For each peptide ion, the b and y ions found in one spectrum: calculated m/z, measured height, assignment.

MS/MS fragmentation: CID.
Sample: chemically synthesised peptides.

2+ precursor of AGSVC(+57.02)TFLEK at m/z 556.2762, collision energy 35
> 216.10 50 (b3)
> 276.16 70 (y2)
> 315.17 60 (b4)
> 389.24 80 (y3)
> 399.20 80 (y6++)
> 448.73 100 (y7++)
> 475.20 40 (b5)
> 492.25 290 (y8++)
> 520.76 90 (y9++)
> 536.31 100 (y4)
> 637.36 270 (y5)
> 723.31 20 (b7)
> 797.39 999 (y6)
> 836.40 40 (b8)
> 896.45 140 (y7)
> 965.44 70 (b9)
> 983.49 60 (y8)
> 1040.51 20 (y9)

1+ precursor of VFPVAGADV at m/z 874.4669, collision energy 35
> 344.20 20 (b3)
> 432.21 130 (y5)
> 443.27 50 (b4)
> 514.30 140 (b5)
> 571.32 90 (b6)
> 628.33 999 (y7)
> 642.36 480 (b7)
> 757.39 340 (b8)
> 775.40 30 (y8)

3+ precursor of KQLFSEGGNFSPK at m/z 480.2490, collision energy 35
> 147.11 30 (y1)
> 239.64 45 (y4++)
> 244.17 253 (y2)
> 257.16 30 (b2)
> 259.16 30 (b4++)
> 296.66 164 (y5++)
> 302.68 89 (b5++)
> 325.17 179 (y6++)
> 331.20 373 (y3)
> 353.68 999 (y7++)
> 367.20 507 (b6++)
> 370.24 268 (b3)
> 395.71 477 (b7++)
> 418.20 268 (y8++)
> 424.22 164 (b8++)
> 461.72 432 (y9++)
> 517.31 626 (b4)
> 535.25 239 (y10++)
> 554.77 358 (b10++)
> 591.79 104 (y11++)
> 592.31 388 (y5)
> 598.29 388 (b11++)
> 604.35 283 (b5)
> 646.82 45 (b12++)
> 649.33 447 (y6)
> 655.82 30 (y12++)
> 706.35 984 (y7)
> 733.39 611 (b6)
> 790.41 119 (b7)
> 835.39 60 (y8)
> 847.43 60 (b8)

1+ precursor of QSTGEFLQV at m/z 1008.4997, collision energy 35
> 359.23 61 (y3)
> 503.21 102 (b5)
> 506.30 143 (y4)
> 635.34 143 (y5)
> 650.28 184 (b6)
> 692.36 122 (y6)
> 763.36 591 (b7)
> 793.41 347 (y7)
> 880.44 41 (y8)
> 891.42 999 (b8)

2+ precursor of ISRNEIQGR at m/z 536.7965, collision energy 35
> 175.12 177 (y1)
> 201.12 48 (b2)
> 232.14 145 (y2)
> 300.66 16 (b5++)
> 357.22 258 (b3)
> 358.69 48 (y6++)
> 360.20 290 (y3)
> 421.23 16 (b7++)
> 436.74 451 (y7++)
> 449.74 48 (b8++)
> 471.27 226 (b4)
> 473.28 999 (y4)
> 480.25 242 (y8++)
> 600.31 806 (b5)
> 602.33 226 (y5)
> 713.39 403 (b6)
> 716.37 725 (y6)
> 841.45 435 (b7)
> 898.47 306 (b8)